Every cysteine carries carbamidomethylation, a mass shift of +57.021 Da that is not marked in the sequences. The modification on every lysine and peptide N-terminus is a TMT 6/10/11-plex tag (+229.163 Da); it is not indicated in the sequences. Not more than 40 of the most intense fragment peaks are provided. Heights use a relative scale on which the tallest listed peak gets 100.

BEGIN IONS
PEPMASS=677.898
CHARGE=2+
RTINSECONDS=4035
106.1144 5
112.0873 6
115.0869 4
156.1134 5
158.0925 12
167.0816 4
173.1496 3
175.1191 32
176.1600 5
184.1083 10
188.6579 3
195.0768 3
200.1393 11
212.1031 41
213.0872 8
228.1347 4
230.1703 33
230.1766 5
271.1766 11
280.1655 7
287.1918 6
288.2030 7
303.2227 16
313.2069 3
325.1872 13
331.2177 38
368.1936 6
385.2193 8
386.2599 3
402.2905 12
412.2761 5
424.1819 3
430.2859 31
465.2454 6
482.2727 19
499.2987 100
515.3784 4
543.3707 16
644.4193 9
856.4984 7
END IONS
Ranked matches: {"TVITPDPNLR": "high, 99%"}
Modified residues: only the fixed ones | Calculated monoisotopic mass: 1353.7819 Da | Intensity explained: 87% | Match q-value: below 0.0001 | Neutral mass: 1353.781 Da
Identified fragments:
- 112.0873: imm(R-NH3)
- 158.0925: y1-NH3
- 175.1191: y1
- 184.1083: int PN-CO
- 200.1393: int NL-CO
- 212.1031: int PN
- 213.0872: int PD
- 228.1347: int NL
- 230.1703: cleaved tag
- 271.1766: y2-NH3
- 288.2030: y2
- 303.2227: a1
- 325.1872: int PNL
- 331.2177: b1
- 385.2193: y3-NH3
- 402.2905: a2
- 412.2761: b2-H2O
- 424.1819: int PDPN
- 430.2859: b2
- 482.2727: y4-NH3
- 499.2987: y4
- 515.3784: a3
- 543.3707: b3
- 644.4193: b4
- 856.4984: b6

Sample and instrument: Sample source (organism): Drosophila melanogaster. Sample details: material: whole embryos; time: 3-5 h after egg laying (post-MZT); extract: iPOND streptavidin pull-down of EdU-labelled nascent chromatin; multiplexed conditions: EdU pulse and thymidine chase replicates. Protein cleavage by trypsin. For these spectra the fragmentation method was HCD.